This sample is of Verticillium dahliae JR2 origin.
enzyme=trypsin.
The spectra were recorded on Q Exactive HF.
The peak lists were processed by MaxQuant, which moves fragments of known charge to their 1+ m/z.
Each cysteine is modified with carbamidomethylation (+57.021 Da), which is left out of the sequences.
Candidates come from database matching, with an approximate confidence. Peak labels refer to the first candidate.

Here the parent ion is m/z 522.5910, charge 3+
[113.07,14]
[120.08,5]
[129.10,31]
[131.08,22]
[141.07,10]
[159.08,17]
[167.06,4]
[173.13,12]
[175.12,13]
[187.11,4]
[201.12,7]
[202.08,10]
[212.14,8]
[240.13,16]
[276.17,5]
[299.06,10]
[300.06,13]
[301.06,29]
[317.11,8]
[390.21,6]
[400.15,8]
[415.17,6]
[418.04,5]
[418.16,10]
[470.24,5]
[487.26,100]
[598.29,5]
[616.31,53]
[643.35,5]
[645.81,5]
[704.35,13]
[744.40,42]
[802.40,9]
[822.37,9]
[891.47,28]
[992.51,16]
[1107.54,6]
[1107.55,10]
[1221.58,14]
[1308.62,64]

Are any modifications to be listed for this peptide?
The answer is no.

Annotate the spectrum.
{"175.12": "y1", "390.21": "y3", "487.26": "y4", "616.31": "y5", "744.40": "y6", "891.47": "y7", "992.51": "y8", "1107.54": "y9", "1221.58": "y10", "1308.62": "y11", "704.35": "y12++", "159.08": "b2", "822.37": "b8", "470.24": "y4-NH3", "598.29": "y5-H2O", "645.81": "y11-H2O++", "141.07": "b2-H2O", "240.13": "b3-H2O", "131.08": "a2", "173.13": "int(TV-CO)", "187.11": "int(VS)", "201.12": "int(TV)", "202.08": "int(SN)", "276.17": "int(FK)", "317.11": "int(SND)", "418.16": "int(SNDT)", "120.08": "imm F"}

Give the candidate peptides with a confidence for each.
1. GTVSNDTFKEPSQR (confidence 99%)

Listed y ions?
y1, y3, y4, y5, y6, y7, y8, y9, y10, y11 and y12.

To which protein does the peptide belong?
60S ribosomal protein L27 (BJF96_g5048, A0A2J8EWI2), residues 93 to 106.